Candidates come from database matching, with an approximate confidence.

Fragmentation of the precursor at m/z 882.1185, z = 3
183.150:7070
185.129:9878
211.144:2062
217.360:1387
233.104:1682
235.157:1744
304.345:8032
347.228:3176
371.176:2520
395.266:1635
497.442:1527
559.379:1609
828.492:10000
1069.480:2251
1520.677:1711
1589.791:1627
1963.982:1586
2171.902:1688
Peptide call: ALIPLC[Carbamidomethyl]ENMLGC[Carbamidomethyl]NAMKPGDVITVK (0.60); else none of these (0.40)
Measured neutral mass: 2643.334 Da
Identified fragments: 828.492 = y8; 185.129 = b2; 183.150 = int IP-CO; 347.228 = y3; 371.176 = int PLC[Carbamidomethyl]; 211.144 = int IP; 395.266 = b4; 559.379 = y5

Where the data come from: This one is from Anopheles gambiae str. PEST. The sample: material: female atrium (lower reproductive tract); treatment: mated to unlabelled male; time: 24 hours post-mating; extract: pellet (insoluble fraction). Digestion enzyme: trypsin. MS instrument: Q Exactive HF | fragmentation: HCD.